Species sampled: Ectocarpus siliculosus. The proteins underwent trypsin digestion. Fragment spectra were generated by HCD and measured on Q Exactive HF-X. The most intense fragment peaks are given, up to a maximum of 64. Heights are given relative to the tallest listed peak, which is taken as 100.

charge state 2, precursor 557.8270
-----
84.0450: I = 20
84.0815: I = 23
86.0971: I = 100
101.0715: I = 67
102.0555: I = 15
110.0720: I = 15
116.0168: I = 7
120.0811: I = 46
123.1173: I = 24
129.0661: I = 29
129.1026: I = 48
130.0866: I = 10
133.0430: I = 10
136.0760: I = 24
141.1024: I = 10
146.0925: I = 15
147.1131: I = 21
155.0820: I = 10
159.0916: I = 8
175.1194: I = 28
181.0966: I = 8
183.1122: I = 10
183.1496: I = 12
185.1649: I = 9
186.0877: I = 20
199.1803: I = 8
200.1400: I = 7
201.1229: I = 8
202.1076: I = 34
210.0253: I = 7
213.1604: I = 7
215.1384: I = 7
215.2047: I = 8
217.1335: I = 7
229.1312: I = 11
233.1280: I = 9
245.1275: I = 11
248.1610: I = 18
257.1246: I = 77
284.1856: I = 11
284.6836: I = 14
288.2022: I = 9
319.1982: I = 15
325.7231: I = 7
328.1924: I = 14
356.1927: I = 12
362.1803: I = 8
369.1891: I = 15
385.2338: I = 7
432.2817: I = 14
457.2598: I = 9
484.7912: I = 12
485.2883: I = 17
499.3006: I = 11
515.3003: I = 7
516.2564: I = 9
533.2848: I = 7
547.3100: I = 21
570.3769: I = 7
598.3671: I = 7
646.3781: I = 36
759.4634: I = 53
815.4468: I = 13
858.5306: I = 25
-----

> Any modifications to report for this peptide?
No, there is none to report.

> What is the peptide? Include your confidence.
- AGQVLVDLATK [almost certain, 99%]

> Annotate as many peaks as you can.
imm. Q-NH3 84.0450; imm. K-NH3 84.0815; imm. L/I 86.0971; a2 101.0715; b2 129.0661; y1-H2O 129.1026; y1-NH3 130.0866; y1 147.1131; int(VL-CO) 185.1649; int(GQ) 186.0877; int(VL) 213.1604; a3 229.1312; y2 248.1610; b3 257.1246; y3 319.1982; b4 356.1927; y4 432.2817; y9-H2O++ 484.7912; y9-NH3++ 485.2883; y5 547.3100; y6 646.3781; y7 759.4634; y8 858.5306

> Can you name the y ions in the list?
y1, y2, y3, y4, y5, y6, y7 and y8.

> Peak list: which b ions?
b2, b3 and b4.